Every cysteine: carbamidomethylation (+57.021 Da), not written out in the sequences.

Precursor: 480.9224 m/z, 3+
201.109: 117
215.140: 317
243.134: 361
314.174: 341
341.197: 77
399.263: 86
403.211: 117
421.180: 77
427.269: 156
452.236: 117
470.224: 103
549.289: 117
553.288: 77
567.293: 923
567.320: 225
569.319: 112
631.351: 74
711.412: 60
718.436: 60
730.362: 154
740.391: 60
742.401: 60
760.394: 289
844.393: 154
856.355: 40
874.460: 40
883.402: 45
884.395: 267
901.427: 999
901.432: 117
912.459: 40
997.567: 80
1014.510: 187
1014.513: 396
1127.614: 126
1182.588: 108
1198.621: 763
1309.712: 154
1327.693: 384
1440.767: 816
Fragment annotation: {"y3 +GHK": 341.197, "y5 +PE": 567.293, "y6 +Y": 730.362, "y7 +N": 844.393, "y8 +G": 901.427, "y9 +I": 1014.510, "y10 +I": 1127.614, "y11 +A": 1198.621, "y12 +E": 1327.693, "b2 +IE": 243.134, "b3 +A": 314.174, "b7": 711.412, "b8 +Y": 874.460, "y4-H2O": 452.236, "y5-H2O": 549.289, "y8-H2O": 883.402, "y8-NH3": 884.395, "a2": 215.140, "prec": 1440.767}
Putative peptide: IEAIIGNYPEGHK
Conf.: secure, 99%
Mass error: +3.1 ppm
Share of listed intensity explained: 71%
Backbone bonds with an ion: 9 of 12
Measured neutral mass: 1439.745 Da

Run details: Taxonomy: Xenopus laevis. Sample conditions: material: chromatin immunoprecipitate from sperm nuclei replicated in egg extract; extract: formaldehyde cross-linked chromatin immunoprecipitation, in-gel tryptic digest. The peptides come from proteins digested with trypsin. Measurements were performed with TripleTOF 4600 as the instrument.